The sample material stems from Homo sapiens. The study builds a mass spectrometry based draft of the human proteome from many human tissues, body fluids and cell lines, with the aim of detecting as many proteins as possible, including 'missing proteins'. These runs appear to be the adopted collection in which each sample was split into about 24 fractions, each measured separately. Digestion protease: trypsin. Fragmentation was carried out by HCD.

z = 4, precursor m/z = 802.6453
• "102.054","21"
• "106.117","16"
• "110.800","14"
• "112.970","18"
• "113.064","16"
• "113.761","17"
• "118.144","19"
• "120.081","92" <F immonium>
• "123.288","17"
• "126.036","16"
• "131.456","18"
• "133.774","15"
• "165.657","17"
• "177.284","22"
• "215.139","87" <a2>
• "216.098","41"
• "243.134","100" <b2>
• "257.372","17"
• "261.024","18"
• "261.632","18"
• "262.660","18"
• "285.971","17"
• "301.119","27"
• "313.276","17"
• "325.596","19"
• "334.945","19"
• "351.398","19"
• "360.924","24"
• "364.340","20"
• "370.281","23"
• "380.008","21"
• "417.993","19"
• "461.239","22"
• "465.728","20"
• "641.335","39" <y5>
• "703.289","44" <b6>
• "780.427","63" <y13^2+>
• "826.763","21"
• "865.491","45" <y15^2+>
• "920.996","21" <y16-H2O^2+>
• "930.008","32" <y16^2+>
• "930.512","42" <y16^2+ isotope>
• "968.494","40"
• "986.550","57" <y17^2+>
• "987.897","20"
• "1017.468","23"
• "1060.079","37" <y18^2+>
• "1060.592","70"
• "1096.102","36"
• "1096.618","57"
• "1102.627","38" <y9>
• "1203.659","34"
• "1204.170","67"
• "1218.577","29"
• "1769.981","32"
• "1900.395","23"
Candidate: LESEEDVSQ(deam)AFLEAVAEEKPHVKPYFSK - 0.35; LESEEDVSQAFLEAVAEEKPHVKPYFSK with an M+1 precursor - 0.25
Precursor neutral mass: 3206.552 Da